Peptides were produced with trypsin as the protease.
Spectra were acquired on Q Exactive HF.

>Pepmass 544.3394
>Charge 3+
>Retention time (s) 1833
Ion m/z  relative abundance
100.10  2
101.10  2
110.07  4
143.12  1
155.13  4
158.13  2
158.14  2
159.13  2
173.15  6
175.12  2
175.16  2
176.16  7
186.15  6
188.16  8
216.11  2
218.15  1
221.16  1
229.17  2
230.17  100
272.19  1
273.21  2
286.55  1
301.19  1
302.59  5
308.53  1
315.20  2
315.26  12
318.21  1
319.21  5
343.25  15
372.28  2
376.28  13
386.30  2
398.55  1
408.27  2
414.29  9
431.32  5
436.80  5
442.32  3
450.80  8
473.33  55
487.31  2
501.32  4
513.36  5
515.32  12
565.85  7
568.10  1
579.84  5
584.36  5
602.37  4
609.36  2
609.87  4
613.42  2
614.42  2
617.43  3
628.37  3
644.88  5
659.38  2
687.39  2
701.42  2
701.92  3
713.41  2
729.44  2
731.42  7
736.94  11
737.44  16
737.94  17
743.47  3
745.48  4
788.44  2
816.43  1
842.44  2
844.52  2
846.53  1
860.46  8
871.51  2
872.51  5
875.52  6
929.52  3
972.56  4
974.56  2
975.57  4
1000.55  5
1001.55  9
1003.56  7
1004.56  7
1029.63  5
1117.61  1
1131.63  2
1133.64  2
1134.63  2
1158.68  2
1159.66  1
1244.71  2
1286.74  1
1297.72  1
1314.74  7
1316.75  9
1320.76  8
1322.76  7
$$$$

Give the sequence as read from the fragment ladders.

Precursor (3+) at m/z 544.3394: neutral mass 1629.996 Da.

y ladder from the C-terminus, baseline water + proton = 19.018:
y1 376.28: +357.26 = K(+229.16)
y2 473.33: +97.05 = P
y3 602.37: +129.04 = E
y4 731.42: +129.05 = E
y5 860.46: +129.04 = E
Remainder from the last y ion to MH+: 770.54 = an unassigned stretch

b series, read from the N-terminus, beginning at a proton (1.007):
b1 343.25: +342.24 = L/I with the terminal +229.16
b2 414.29: +71.04 = A
b(n) 1029.63: +615.34 = an unassigned stretch
b(n) 1158.68: +129.05 = E
The whole peptide (MH+ - H2O) lies 454.31 above the last b ion, matching a mass that would fit K(+229.16) + P

Joining the ladders at b 414.29 and y 860.46: 357.26 = K(+229.16)

Answer: the peptide is [TMT6plex]-LAK[TMT6plex]EEEPK[TMT6plex], with calculated mass 1629.991 Da. The ladders do not distinguish L from I.

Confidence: very high
What each peak is:
m/z 230.17: intact tag
m/z 315.26: a1
m/z 343.25: b1
m/z 376.28: y1
m/z 386.30: a2
m/z 414.29: b2
m/z 450.80: b4++
m/z 473.33: y2
m/z 515.32: b5++
m/z 579.84: b6++
m/z 584.36: y3-H2O
m/z 602.37: y3
m/z 609.36: y6++
m/z 628.37: b7++
m/z 644.88: y7++
m/z 687.39: internal AK[TMT6plex]EE
m/z 713.41: y4-H2O
m/z 731.42: y4
m/z 860.46: y5
m/z 1029.63: b5
m/z 1158.68: b6